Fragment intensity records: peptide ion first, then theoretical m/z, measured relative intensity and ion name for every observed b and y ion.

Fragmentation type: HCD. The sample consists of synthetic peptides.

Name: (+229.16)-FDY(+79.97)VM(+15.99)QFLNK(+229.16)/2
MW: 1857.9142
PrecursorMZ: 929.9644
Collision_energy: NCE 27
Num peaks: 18
376.2757 679 y1
377.2386 360 b1
490.3187 539 y2
492.2656 999 b2
603.4027 410 y3
735.2952 160 b3
750.4711 270 y4
834.3636 330 b4
878.5297 180 y5
981.3990 90 b5
1025.5651 190 y6
1109.4576 90 b6
1124.6335 60 y7
1256.5260 130 b7
1367.6632 230 y8
1369.6101 120 b8
1482.6902 120 y9
1483.6531 220 b9

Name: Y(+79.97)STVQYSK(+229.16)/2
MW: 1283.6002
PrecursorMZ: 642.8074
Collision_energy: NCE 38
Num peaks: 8
331.0690 250 b2
376.2757 360 y1
432.1166 330 b3
463.3078 859 y2
626.3711 999 y3
754.4297 649 y4
853.4981 160 y5
954.5458 20 y6

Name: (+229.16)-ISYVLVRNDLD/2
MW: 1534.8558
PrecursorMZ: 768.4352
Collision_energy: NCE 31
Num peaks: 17
247.1288 10 y2
343.2543 190 b1
430.2863 60 b2
530.8395 110 b7^2
587.8609 40 b8^2
593.3496 60 b3
632.2998 40 y5
645.3744 999 b9^2
692.4180 100 b4
701.9164 310 b10^2
731.3682 30 y6
805.5021 130 b5
844.4523 50 y7
904.5705 70 b6
943.5208 30 y8
1106.5841 40 y9
1193.6161 170 y10

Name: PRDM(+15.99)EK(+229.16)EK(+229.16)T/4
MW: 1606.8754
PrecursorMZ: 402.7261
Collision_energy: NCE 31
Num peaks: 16
120.0655 539 y1
185.0977 260 b3^2
254.1611 190 b2
258.6154 490 b4^2
323.1367 689 b5^2
334.8462 999 b6^3
369.1881 440 b3
377.8604 250 b7^3
477.3234 919 y2
482.3156 669 y4^2
496.9464 500 b8^3
501.7656 569 b6^2
516.2235 330 b4
546.8369 100 y5^2
566.2869 260 b7^2
606.3660 609 y3

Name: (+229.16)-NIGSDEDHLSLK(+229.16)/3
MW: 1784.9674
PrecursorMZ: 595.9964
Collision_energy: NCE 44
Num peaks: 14
344.2131 390 b1
376.2757 589 y1
457.2972 220 b2
489.3598 270 y2
514.3187 140 b3
549.2567 180 b8^2
576.3918 999 y3
601.3507 90 b4
689.4759 380 y4
716.3776 500 b5
826.5348 20 y5
845.4202 170 b6
960.4471 959 b7
1097.5061 30 b8

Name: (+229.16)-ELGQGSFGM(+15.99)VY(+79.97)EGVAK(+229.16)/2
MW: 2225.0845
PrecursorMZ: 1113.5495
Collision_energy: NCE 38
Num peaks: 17
359.2128 999 b1
376.2757 949 y1
447.3128 769 y2
472.2969 490 b2
529.3184 350 b3
546.3813 180 y3
603.4027 549 y4
657.3769 509 b4
714.3984 270 b5
732.4453 240 y5
801.4304 350 b6
948.4988 240 b7
975.4750 220 y6
1005.5203 290 b8
1074.5433 150 y7
1152.5557 60 b9
1251.6241 50 b10

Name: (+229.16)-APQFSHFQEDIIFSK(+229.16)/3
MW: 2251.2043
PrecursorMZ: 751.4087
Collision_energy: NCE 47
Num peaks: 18
301.2073 999 b1
376.2757 330 y1
398.2601 100 b2
449.2426 190 b6^2
463.3078 400 y2
522.7769 50 b7^2
526.3187 709 b3
586.8062 30 b8^2
610.3762 330 y3
651.3275 10 b9^2
673.3871 370 b4
708.8409 30 b10^2
723.4603 120 y4
760.4191 500 b5
836.5443 30 y5
897.4780 40 b6
951.5712 20 y6
1080.6139 10 y7